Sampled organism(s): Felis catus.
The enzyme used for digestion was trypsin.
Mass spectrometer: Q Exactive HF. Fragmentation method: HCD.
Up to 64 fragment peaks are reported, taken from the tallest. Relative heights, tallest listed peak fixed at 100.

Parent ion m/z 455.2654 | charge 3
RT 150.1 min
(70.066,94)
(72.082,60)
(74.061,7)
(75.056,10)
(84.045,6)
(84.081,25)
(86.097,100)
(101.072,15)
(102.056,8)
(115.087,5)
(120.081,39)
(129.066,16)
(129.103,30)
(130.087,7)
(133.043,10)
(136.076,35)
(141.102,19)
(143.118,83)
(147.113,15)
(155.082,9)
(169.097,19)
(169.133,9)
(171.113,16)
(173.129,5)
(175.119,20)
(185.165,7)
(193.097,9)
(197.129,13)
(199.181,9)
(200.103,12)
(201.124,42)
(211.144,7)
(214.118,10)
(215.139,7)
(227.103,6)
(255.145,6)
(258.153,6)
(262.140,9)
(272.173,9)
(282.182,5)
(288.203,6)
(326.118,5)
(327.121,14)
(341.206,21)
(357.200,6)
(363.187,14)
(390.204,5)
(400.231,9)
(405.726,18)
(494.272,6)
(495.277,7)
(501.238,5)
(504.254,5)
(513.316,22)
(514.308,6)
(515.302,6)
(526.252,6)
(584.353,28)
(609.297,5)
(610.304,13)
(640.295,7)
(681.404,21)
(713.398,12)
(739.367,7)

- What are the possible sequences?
  RVQGLPEALQPR (almost certain)

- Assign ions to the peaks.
  P immonium 70.066; V immonium 72.082; E-H2O immonium 84.045; L/I immonium 86.097; Q immonium 101.072; E immonium 102.056; b2-NH3 2+ 120.081; y1 175.119; y2-NH3 255.145; y2 272.173; y6 2+ 357.200; y3 400.231; y7 2+ 405.726; y4 513.316; y5 584.353; y6 713.398
Likely co-fragmented peptide: GIVNYTDK (2+, m/z 455.23): y1 147.113; b2 171.113; y2 262.140; y3 363.187; y4 526.252; y5 640.295; y6 739.367